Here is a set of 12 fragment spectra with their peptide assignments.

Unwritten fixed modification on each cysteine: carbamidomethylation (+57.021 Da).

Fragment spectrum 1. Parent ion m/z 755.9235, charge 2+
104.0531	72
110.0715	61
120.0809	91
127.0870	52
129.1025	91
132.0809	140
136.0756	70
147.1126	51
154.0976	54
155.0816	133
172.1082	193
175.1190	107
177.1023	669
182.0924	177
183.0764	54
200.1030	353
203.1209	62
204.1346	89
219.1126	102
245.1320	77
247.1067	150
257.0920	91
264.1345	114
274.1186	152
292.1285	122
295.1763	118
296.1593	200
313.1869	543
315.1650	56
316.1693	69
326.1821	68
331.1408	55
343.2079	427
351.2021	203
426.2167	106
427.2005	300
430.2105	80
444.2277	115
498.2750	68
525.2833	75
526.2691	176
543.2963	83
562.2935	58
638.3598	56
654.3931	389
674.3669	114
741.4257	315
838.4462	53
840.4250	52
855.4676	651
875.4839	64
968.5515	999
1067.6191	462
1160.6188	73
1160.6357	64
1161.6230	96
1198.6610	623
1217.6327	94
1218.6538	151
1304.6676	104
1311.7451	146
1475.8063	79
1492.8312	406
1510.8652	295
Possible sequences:
#1 QAIMVLNSPTLPAR (99%)
Formula: C66H115N19O19S | Cleavages seen: 9 of 13 | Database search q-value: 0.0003
Explained peaks: y9+ = 968.55, y8+ = 855.47, y11+ = 1198.66, b3+ = 313.19, y10+ = 1067.62, y3+ = 343.21, y6+ = 654.39, b2+ = 200.10, y7+ = 741.43, b4-NH3+ = 427.20, b3-NH3+ = 296.16, a2+ = 172.11, b2-H2O+ = 182.09, b5-NH3+ = 526.27, y12+ = 1311.75, b3-H2O+ = 295.18, b4+ = 444.23, y1+ = 175.12, b4-H2O+ = 426.22, b5+ = 543.30, internal IM = 245.13, b5-H2O+ = 525.28, immonium M = 104.05, internal AIM = 316.17, y3-NH3+ = 326.18, internal LNS = 315.17, b2-NH3+ = 183.08, y8-NH3+ = 838.45, b8-NH3+ = 840.43

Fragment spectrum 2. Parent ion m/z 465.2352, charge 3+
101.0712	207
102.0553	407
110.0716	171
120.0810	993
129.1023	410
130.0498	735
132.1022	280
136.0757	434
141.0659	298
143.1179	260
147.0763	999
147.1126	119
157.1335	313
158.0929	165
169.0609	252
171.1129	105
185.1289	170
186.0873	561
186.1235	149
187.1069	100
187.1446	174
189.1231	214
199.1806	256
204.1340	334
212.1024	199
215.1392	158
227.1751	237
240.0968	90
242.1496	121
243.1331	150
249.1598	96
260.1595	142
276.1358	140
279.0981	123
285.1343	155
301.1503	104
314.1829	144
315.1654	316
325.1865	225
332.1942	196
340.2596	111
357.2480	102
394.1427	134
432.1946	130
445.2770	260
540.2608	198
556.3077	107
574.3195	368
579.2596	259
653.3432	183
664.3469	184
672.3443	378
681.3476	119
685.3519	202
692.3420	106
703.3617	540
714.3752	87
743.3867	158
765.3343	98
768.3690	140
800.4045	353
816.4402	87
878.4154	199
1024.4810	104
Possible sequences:
#1 ANALEDVHHFIQ (90%)
Formula: C62H92N18O19 | Cleavages seen: 5 of 11 | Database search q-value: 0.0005
Explained peaks: y1+ = 147.08, immonium F = 120.08, y1-NH3+ = 130.05, b2+ = 186.09, immonium E = 102.06, b2-NH3+ = 169.06, immonium Q = 101.07, y7-NH3+ = 878.42, immonium H = 110.07, a2+ = 158.09, y2-NH3+ = 243.13, y2+ = 260.16, y2-H2O+ = 242.15, y5+ = 681.35, y8+ = 1024.48, b3-NH3+ = 240.10

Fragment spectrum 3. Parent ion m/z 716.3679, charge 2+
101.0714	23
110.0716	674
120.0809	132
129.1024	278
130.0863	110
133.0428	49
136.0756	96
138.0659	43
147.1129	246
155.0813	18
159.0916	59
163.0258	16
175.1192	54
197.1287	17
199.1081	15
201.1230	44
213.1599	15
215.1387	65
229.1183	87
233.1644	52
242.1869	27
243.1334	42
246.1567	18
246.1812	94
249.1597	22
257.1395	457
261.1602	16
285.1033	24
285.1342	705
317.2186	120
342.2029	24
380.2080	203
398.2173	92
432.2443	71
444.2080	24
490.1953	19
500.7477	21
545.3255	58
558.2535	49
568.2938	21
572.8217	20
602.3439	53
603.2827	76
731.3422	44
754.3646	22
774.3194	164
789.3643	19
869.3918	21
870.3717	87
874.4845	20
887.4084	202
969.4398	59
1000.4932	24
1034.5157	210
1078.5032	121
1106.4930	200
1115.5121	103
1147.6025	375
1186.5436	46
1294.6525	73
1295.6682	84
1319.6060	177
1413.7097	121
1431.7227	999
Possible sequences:
#1 HFICSEILDAVK (99%)
Formula: C64H102N16O19S | Cleavages seen: 10 of 11 | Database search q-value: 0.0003
Explained peaks: parent+ = 1431.72, b2+ = 285.13, immonium H = 110.07, a2+ = 257.14, y10+ = 1147.60, y1-H2O+ = 129.10, y1+ = 147.11, y9+ = 1034.52, b3-H2O+ = 380.21, b7+ = 887.41, b6+ = 774.32, immonium F = 120.08, y3+ = 317.22, y1-NH3+ = 130.09, b9+ = 1115.51, y2+ = 246.18, b3+ = 398.22, internal LD = 229.12, y11+ = 1294.65, y4+ = 432.24, internal EI-CO = 215.14, y5+ = 545.33, internal FI-CO = 233.16, immonium C(cam) = 133.04, b4+ = 558.25, b10+ = 1186.54, internal LD-CO = 201.12, internal EI = 243.13, b7++ = 444.21, internal ILD = 342.20, b8+ = 1000.49, b7-H2O+ = 869.39, b8++ = 500.75, y8+ = 874.48, internal ICSE = 490.20, internal FI = 261.16

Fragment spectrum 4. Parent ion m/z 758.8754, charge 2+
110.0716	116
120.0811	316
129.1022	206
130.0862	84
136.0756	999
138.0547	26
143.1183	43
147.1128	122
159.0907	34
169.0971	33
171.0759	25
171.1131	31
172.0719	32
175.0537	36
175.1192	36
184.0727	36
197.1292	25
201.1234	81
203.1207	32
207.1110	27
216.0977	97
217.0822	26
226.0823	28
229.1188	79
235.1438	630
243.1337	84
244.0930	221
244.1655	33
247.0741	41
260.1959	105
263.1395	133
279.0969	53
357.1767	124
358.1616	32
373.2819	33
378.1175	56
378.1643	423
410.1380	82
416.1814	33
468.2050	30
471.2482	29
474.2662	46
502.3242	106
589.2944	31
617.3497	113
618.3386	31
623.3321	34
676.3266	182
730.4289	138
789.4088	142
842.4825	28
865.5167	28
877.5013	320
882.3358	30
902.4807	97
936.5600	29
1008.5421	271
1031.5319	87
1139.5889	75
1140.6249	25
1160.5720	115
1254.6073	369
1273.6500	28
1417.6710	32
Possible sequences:
#1 VYDMMFLDELLK (99%)
Formula: C70H109N13O20S2 | Cleavages seen: 11 of 11 | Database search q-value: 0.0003
Explained peaks: immonium Y = 136.08, a2+ = 235.14, b3+ = 378.16, y10+ = 1254.61, y7+ = 877.50, immonium F = 120.08, y8+ = 1008.54, y1-H2O+ = 129.10, y6+ = 730.43, b2+ = 263.14, y1+ = 147.11, y5+ = 617.35, y4+ = 502.32, y2+ = 260.20, y1-NH3+ = 130.09, internal EL = 243.13, internal YDM = 410.14, internal LD-CO = 201.12, internal LD = 229.12, y9+ = 1139.59, internal DMM = 378.12, internal YD = 279.10, internal DM = 247.07, y3+ = 373.28, internal LDE = 358.16, y11+ = 1417.67

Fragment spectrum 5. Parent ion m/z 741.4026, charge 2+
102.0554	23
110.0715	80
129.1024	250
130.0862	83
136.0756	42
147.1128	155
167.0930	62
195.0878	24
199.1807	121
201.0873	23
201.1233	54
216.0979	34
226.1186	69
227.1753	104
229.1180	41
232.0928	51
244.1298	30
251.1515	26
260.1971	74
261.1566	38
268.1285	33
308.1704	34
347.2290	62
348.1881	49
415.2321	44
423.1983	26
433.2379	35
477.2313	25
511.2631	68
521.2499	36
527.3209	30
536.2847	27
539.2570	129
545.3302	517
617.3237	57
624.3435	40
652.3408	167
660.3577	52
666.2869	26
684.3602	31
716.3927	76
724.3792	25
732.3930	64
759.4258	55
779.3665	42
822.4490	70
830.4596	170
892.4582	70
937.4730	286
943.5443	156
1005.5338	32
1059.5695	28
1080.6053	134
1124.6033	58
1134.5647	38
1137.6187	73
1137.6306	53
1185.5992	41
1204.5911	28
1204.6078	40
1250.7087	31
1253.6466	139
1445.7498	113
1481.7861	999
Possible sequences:
#1 SGSLGHLAVDPTSLK (99%)
Formula: C64H108N18O22 | Cleavages seen: 11 of 14 | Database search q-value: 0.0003
Explained peaks: parent+ = 1481.79, y5+ = 545.33, b10+ = 937.47, y1-H2O+ = 129.10, y8+ = 830.46, b7+ = 652.34, y9+ = 943.54, y1+ = 147.11, y10+ = 1080.61, b6+ = 539.26, y1-NH3+ = 130.09, immonium H = 110.07, y2+ = 260.20, b9+ = 822.45, a6+ = 511.26, parent-H2O++ = 732.39, y3+ = 347.23, internal GH-CO = 167.09, y7+ = 759.43, internal SL = 201.12, y11+ = 1137.63, y6+ = 660.36, b3+ = 232.09, a7+ = 624.34, b6-H2O+ = 521.25, internal LGH = 308.17, y12+ = 1250.71, y5-H2O+ = 527.32, b13-H2O+ = 1204.59, internal HL = 251.15, internal GH = 195.09

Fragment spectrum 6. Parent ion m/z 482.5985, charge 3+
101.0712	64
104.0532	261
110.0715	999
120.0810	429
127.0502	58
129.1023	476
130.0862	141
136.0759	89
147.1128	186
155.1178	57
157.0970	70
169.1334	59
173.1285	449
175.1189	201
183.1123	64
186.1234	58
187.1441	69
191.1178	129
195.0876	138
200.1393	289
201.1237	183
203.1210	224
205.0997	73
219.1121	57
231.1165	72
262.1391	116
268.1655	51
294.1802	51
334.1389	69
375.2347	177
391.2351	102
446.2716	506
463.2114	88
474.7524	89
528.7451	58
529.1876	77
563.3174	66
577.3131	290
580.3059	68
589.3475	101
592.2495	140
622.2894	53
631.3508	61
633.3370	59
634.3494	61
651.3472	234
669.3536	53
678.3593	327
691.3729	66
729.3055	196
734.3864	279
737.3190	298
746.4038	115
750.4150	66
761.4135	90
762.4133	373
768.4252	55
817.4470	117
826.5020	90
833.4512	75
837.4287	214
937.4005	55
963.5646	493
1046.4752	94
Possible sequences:
#1 ESGKPVAVTMAISR (90%)
Formula: C61H108N18O20S | Cleavages seen: 6 of 13 | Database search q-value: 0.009
Explained peaks: y4+ = 446.27, y6+ = 678.36, y5+ = 577.31, immonium M = 104.05, b7-H2O+ = 651.35, y1+ = 175.12, y3+ = 375.23, b6-H2O+ = 580.31, b8-H2O+ = 750.42, b8+ = 768.43, b7+ = 669.35, internal PVA = 268.17

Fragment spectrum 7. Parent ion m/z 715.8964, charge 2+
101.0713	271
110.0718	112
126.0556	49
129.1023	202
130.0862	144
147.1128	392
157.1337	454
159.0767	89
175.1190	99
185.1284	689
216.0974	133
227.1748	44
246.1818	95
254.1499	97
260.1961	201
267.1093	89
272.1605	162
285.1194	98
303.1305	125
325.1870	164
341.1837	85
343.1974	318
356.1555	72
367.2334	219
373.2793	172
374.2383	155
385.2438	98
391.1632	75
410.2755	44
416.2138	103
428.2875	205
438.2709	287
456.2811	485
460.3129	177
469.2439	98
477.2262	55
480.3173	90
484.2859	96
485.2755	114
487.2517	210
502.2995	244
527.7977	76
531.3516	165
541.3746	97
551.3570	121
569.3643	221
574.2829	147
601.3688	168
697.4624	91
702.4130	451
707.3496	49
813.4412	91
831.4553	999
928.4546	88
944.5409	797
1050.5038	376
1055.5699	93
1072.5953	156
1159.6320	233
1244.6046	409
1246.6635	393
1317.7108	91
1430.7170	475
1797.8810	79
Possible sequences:
#1 IASSQIETVQQVK (99%)
Formula: C61H107N17O22 | Cleavages seen: 12 of 12 | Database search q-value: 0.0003
Explained peaks: y7+ = 831.46, y8+ = 944.54, b2+ = 185.13, a2+ = 157.13, y6+ = 702.41, y11+ = 1246.66, y1+ = 147.11, y6-NH3++ = 343.20, immonium Q = 101.07, y4+ = 502.30, y10+ = 1159.63, b5+ = 487.25, y1-H2O+ = 129.10, y5+ = 601.37, b3+ = 272.16, y9+ = 1072.60, y3+ = 374.24, y1-NH3+ = 130.09, internal SQ = 216.10, internal SSQ = 303.13, y4-NH3+ = 485.28, internal SSQI = 416.21, internal SSQ-H2O = 285.12, b5-H2O+ = 469.24, b3-H2O+ = 254.15, y4-H2O+ = 484.29, y2+ = 246.18, y9-NH3+ = 1055.57, y7-H2O+ = 813.44, y12+ = 1317.71, internal AS = 159.08, b4-H2O+ = 341.18, y9-H2O++ = 527.80

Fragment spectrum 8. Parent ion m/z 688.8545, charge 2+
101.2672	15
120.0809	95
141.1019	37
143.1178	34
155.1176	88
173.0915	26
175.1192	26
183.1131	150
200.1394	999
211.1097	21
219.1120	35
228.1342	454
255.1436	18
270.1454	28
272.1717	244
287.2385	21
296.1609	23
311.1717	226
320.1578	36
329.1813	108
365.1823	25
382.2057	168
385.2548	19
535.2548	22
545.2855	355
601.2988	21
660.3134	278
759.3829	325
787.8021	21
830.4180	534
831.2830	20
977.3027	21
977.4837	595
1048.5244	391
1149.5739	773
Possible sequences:
#1 NITAFAVDCIPR (99%)
Formula: C60H97N17O18S | Cleavages seen: 10 of 11 | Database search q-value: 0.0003
Explained peaks: a2+ = 200.14, y10+ = 1149.57, y8+ = 977.48, y7+ = 830.42, b2+ = 228.13, y9+ = 1048.52, y4+ = 545.29, y6+ = 759.38, y5+ = 660.31, y2+ = 272.17, b3-H2O+ = 311.17, b4-H2O+ = 382.21, b3+ = 329.18, immonium F = 120.08, internal TAF = 320.16, internal AF = 219.11, y1+ = 175.12, internal TA = 173.09, b2-NH3+ = 211.11, b6-NH3+ = 601.30, y3+ = 385.25, y2-NH3+ = 255.14

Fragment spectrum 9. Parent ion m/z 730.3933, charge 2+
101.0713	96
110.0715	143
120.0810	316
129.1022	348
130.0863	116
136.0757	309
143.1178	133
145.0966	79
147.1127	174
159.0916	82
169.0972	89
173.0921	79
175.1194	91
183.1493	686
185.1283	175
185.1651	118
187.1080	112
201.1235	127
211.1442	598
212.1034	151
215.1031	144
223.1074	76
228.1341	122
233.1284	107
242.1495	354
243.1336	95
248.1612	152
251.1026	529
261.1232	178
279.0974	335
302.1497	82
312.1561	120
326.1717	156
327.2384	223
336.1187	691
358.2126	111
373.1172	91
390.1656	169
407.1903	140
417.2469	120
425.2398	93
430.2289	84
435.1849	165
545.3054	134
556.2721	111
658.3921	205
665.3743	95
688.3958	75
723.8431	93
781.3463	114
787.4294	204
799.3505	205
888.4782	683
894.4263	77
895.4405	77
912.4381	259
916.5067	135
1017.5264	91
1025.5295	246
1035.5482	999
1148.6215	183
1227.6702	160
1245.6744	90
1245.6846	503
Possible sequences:
#1 VDPLFTELQNGVK (99%)
Formula: C66H106N16O21 | Cleavages seen: 9 of 12 | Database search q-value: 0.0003
Explained peaks: y9+ = 1035.55, y8+ = 888.48, y11+ = 1245.68, y1-H2O+ = 129.10, immonium F = 120.08, b9-H2O+ = 1025.53, y6+ = 658.39, y7+ = 787.43, y1+ = 147.11, y11-H2O+ = 1227.67, internal DPL = 326.17, b2+ = 215.10, y5+ = 545.31, y4+ = 417.25, b3+ = 312.16, y1-NH3+ = 130.09, a2+ = 187.11, internal PLF = 358.21, immonium Q = 101.07, b4+ = 425.24

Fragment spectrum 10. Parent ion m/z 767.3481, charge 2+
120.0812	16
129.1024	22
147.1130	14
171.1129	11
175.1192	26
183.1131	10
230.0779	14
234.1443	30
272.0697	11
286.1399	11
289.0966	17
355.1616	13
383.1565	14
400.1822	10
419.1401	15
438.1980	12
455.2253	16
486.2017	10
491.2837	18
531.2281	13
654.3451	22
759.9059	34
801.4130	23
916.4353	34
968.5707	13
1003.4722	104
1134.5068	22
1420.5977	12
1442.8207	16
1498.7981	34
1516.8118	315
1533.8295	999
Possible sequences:
#1 LGDNMSDFYGSISK (99%)
Formula: C66H100N16O24S | Cleavages seen: 11 of 13 | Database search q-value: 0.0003
Explained peaks: y9+ = 1003.47, y8+ = 916.44, y2+ = 234.14, y7+ = 801.41, y10+ = 1134.51, y1-H2O+ = 129.10, y6+ = 654.35, y5+ = 491.28, immonium F = 120.08, b4-NH3+ = 383.16, y1+ = 147.11, b5+ = 531.23, y13+ = 1420.60, b3+ = 286.14, b2+ = 171.11, b4+ = 400.18

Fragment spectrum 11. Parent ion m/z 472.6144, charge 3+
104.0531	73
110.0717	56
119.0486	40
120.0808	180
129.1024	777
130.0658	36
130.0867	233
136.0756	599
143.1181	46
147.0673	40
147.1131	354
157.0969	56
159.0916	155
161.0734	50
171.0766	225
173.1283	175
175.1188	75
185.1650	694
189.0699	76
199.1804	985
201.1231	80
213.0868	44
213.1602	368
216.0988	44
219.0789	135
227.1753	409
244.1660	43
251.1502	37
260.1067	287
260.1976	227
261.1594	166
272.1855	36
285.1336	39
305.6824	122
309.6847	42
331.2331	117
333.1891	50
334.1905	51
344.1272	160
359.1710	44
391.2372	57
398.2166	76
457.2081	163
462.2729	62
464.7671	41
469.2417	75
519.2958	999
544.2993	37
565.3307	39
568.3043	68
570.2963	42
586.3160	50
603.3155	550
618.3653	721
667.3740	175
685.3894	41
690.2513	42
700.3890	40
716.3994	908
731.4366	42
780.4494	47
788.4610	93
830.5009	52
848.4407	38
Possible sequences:
#1 VLVTGGTGLVGMALK (99%)
Formula: C63H114N16O18S | Cleavages seen: 9 of 14 | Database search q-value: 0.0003
Explained peaks: y5+ = 519.30, y1-H2O+ = 129.10, y6+ = 618.37, a2+ = 185.17, b2+ = 213.16, y1+ = 147.11, internal GMA = 260.11, y1-NH3+ = 130.09, y2+ = 260.20, b8-H2O+ = 667.37, y3+ = 331.23, y8+ = 788.46, immonium M = 104.05, y4+ = 462.27, b9-H2O+ = 780.45, internal TGG = 216.10, y7+ = 731.44, y6++ = 309.68, b8+ = 685.39, y10-H2O++ = 464.77, y12-NH3++ = 544.30

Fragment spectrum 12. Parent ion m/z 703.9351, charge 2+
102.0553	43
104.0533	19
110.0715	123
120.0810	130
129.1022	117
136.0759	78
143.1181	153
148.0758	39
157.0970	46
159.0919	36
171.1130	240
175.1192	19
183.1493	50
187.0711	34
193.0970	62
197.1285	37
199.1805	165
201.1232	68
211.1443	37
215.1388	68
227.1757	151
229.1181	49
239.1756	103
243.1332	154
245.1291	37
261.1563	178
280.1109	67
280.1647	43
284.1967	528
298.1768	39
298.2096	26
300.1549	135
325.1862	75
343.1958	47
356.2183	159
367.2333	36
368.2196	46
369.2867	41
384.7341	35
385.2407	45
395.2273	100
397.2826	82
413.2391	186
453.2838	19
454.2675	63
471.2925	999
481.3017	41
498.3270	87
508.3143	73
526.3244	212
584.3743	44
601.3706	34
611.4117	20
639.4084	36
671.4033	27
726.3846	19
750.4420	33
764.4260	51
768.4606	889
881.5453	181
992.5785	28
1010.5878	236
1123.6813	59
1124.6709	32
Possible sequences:
#1 GILIEIPSIPINK (99%)
Formula: C66H115N15O18 | Cleavages seen: 9 of 12 | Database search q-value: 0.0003
Explained peaks: y4+ = 471.29, y7+ = 768.46, b3+ = 284.20, b2+ = 171.11, y9+ = 1010.59, b5+ = 526.32, y8+ = 881.55, y2+ = 261.16, internal IL-CO = 199.18, internal LIE = 356.22, internal IE = 243.13, a2+ = 143.12, internal IL = 227.18, y1-H2O+ = 129.10, internal PSIP = 395.23, a5+ = 498.33, b4+ = 397.28, internal PIN = 325.19, b5-H2O+ = 508.31, internal IE-CO = 215.14, internal SI = 201.12, y4-NH3+ = 454.27, y10+ = 1123.68, internal IP-CO = 183.15, y5+ = 584.37, immonium E = 102.06, internal IPS-H2O = 280.16, a4+ = 369.29, internal IPS = 298.18, internal IP = 211.14, b6+ = 639.41, y7++ = 384.73, y9-H2O+ = 992.58, y6+ = 671.40, a6+ = 611.41, y4-H2O+ = 453.28

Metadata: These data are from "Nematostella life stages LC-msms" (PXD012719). The biological source of the sample is Nematostella vectensis. The proteins had been digested by trypsin. Which instrument? Q Exactive. Multiply charged fragments may be listed at their singly charged m/z, since the data were charge-deconvoluted.